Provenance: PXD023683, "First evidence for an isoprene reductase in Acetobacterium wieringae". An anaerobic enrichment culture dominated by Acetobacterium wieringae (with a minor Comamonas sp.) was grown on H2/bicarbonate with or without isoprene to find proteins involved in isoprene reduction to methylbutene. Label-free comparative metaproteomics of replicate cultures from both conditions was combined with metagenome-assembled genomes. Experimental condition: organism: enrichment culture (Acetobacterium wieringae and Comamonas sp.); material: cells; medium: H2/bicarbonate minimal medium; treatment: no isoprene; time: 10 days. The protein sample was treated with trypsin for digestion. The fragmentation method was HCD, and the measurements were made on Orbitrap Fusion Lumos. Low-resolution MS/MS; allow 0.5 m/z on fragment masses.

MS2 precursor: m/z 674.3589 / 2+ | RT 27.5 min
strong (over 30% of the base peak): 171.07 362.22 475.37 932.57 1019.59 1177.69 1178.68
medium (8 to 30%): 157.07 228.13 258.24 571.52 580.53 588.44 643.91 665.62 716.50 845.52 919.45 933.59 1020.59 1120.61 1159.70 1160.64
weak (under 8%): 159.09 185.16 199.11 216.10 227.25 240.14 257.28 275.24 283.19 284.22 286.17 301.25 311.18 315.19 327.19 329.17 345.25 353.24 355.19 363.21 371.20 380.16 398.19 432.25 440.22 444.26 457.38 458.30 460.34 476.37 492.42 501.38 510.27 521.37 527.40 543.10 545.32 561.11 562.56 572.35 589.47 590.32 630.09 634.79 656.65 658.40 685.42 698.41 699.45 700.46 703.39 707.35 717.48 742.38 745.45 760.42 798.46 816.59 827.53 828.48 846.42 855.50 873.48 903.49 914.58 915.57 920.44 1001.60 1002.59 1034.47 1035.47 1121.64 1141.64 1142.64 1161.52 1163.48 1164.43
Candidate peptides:
#1 AVGTSSEQILSQK [high, 99%]
Modified residues: none; Molecular formula: C56H98N16O22; Calculated mass: 1346.7042 Da; Bond coverage: 10 of 12; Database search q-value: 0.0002; Measured neutral mass: 1346.703 Da; Order taken from the database: A1-V2, Q12-K13
Fragment matches: 275.24 [y2]; 362.22 [y3]; 475.37 [y4]; 588.44 [y5]; 716.50 [y6]; 845.52 [y7]; 932.57 [y8]; 1019.59 [y9]; 1120.61 [y10]; 1177.69 [y11]; 171.07 [b2]; 228.13 [b3]; 329.17 [b4]; 760.42 [b8]; 873.48 [b9]; 258.24 [y2-NH3]; 345.25 [y3-NH3]; 699.45 [y6-NH3]; 827.53 [y7-H2O]; 914.58 [y8-H2O]; 915.57 [y8-NH3]; 1001.60 [y9-H2O]; 1159.70 [y11-H2O]; 580.53 [y11-H2O++]; 311.18 [b4-H2O]; 398.19 [b5-H2O]; 742.38 [b8-H2O]; 855.50 [b9-H2O]; 301.25 [a4]; 665.62 [p-H2O++]; 363.21 [y3 13C]; 476.37 [y4 13C]; 700.46 [y6-NH3 13C]; 717.48 [y6 13C]; 846.42 [y7 13C]; 933.59 [y8 13C]; 1020.59 [y9 13C]; 1121.64 [y10 13C]; 1178.68 [y11 13C]